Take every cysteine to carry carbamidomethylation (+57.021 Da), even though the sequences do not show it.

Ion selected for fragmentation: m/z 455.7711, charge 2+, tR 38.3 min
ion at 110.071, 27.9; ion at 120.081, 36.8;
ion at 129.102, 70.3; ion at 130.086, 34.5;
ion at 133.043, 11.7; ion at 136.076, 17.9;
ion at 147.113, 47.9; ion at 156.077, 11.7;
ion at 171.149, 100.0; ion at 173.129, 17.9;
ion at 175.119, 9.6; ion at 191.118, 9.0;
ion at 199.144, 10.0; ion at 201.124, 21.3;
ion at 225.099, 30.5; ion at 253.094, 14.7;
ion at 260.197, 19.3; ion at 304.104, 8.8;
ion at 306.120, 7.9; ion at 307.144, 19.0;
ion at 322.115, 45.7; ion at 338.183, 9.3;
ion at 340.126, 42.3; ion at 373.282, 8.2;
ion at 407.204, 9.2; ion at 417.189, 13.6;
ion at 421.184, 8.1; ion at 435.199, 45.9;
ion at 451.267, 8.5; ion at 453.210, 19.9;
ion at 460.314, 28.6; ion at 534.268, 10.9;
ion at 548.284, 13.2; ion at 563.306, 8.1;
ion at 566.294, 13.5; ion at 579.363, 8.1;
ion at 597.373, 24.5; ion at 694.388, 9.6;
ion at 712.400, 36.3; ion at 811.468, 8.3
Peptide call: VVN[Deamidated]HSILK
Certainty: 99%
Modifications: deamidation on N3; Formula: C41H71N11O12; Monoisotopic mass: 909.5284 Da; Precursor error: -0.8 ppm; Bonds covered: 7 of 7; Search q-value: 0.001; Protein: Autotransporter beta-domain protein (HMPREF0397_0697, D5RBW2); Taxon: Fusobacterium nucleatum
What each peak is: immonium H at 110.071; y1-H2O at 129.102; y1-NH3 at 130.086; y1 at 147.113; a2 at 171.149; internal SI-CO at 173.129; b2 at 199.144; internal SI at 201.124; internal HS at 225.099; internal N[Deamidated]H at 253.094; y2 at 260.197; internal N[Deamidated]HS-H2O at 322.115; internal HSI at 338.183; internal N[Deamidated]HS at 340.126; y3 at 373.282; internal HSIL at 451.267; internal N[Deamidated]HSI at 453.210; y4 at 460.314; y5-H2O at 579.363; y5 at 597.373; y6-H2O at 694.388; y6 at 712.400; y7 at 811.468

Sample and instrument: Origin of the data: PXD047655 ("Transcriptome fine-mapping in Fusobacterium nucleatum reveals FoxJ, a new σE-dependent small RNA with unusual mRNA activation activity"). This one is from Fusobacterium nucleatum subsp. nucleatum ATCC 23726. Sample conditions: strain: ATCC 23726; material: cells; genome: NZ_CP028109.1. The digesting enzyme was trypsin. Fragmentation: HCD; instrument: Orbitrap Fusion.